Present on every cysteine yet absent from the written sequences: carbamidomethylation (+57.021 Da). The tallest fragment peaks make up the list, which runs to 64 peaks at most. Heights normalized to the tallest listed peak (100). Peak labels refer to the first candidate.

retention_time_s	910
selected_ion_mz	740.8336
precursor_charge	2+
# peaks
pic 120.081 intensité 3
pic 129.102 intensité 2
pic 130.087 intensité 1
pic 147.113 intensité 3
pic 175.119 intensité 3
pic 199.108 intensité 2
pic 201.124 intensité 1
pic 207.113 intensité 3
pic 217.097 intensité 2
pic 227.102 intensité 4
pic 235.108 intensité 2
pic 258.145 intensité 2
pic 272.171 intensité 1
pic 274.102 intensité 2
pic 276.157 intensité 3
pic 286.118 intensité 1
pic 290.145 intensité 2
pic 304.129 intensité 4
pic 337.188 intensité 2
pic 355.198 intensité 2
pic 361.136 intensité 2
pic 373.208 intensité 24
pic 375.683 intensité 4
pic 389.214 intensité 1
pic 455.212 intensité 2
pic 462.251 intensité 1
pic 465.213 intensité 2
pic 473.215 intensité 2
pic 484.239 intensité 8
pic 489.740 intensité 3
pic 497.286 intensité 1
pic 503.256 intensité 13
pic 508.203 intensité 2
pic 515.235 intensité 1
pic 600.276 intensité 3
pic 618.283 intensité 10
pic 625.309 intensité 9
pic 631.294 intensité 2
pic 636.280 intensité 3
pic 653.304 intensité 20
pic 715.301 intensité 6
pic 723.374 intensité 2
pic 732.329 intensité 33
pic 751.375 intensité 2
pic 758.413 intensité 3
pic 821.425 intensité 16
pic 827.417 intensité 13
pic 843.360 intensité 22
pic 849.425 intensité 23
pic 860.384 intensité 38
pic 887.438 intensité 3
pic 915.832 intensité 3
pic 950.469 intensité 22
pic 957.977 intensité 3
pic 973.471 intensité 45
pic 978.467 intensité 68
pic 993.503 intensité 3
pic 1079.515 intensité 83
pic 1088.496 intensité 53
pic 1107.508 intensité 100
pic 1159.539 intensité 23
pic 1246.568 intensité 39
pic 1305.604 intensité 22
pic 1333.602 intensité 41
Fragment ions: 120.081: imm. F | 175.119: y(1) | 207.113: a(2) | 217.097: b(2)-18 | 235.108: b(2) | 274.102: internal-SAD | 290.145: y(2) | 304.129: b(3)-18 | 361.136: internal-SSAD | 389.214: y(3) | 503.256: y(4) | 508.203: b(5) | 600.276: y(5)-18 | 618.283: y(5) | 715.301: y(6)-17 | 732.329: y(6) | 843.360: y(7)-17 | 860.384: y(7) | 973.471: y(8) | 1088.496: y(9) | 1159.539: y(10) | 1246.568: y(11) | 1333.602: y(12)
Proposed sequence: FSSADLQNDNVDR
Estimated confidence: near certain
Other candidates: none
PTMs: none; Calculated mass: 1479.6590 Da; Cleavages seen: 12 of 12; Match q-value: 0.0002; Protein match: Endonuclease (PPAR00522_LOCUS13014, A0A7S0V101); Location: 76-88; Observed mass: 1479.653 Da; Order not fixed by the main ion series: none

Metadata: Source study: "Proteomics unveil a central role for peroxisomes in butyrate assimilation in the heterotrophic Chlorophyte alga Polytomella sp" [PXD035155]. Species sampled: Polytomella sp. SAG 198.80. Conditions of this sample: strain: SAG 198.80; material: cells; medium: HBP medium with butyrate (1 gC/L); time: exponential growth phase. The digest was prepared with trypsin. Analysis was carried out on Q Exactive HF.